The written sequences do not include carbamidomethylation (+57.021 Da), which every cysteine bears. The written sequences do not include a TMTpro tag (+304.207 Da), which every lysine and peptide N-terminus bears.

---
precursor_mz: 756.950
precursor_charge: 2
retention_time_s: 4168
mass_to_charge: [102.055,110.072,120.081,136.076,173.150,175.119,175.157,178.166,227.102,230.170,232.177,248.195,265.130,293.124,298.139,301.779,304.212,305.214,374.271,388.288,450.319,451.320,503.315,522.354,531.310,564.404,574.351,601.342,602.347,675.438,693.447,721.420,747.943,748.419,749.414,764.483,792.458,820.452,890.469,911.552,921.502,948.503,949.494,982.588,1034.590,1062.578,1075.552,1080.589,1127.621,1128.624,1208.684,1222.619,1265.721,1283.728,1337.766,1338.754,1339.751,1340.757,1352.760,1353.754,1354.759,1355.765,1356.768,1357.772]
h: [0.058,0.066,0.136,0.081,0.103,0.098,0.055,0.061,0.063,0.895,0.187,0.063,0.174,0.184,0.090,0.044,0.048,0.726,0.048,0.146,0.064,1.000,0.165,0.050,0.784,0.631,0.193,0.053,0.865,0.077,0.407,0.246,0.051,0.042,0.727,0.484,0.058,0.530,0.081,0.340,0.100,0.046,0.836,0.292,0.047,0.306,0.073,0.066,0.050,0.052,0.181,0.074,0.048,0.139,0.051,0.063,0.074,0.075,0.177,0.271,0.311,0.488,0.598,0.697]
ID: PEAFAELK
Estimated confidence: 99%
Could also be: none found
Formula: C58[13C]14H115N11[15N]4O19
Calculated mass: 1511.8845 Da
Share of listed intensity explained: 60%
Backbone bonds with an ion: 6 of 7
Cleavage: one end was not made by the enzyme
Stretches of unproven order: P1-E2
Annotation: y1 at 451.320, b3 at 602.347, b6 at 949.494, b2 at 531.310, b4 at 749.414, intact tag at 305.214, y2 at 564.404, b5 at 820.452, y4 at 764.483, y3 at 693.447, y5 at 911.552, b7 at 1062.578, y6 at 982.588, a4 at 721.420, a3 at 574.351, a2 at 503.315, imm(F) at 120.081, a6 at 921.502, y3-H2O at 675.438, imm(E) at 102.055, a5 at 792.458, precursor-H2O++ at 747.943, a1 at 374.271, a7 at 1034.590

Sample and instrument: The sample derives from Arabidopsis thaliana. Peptides were generated by digestion with trypsin. Fragmentation was carried out by HCD, with Q Exactive HF as the instrument.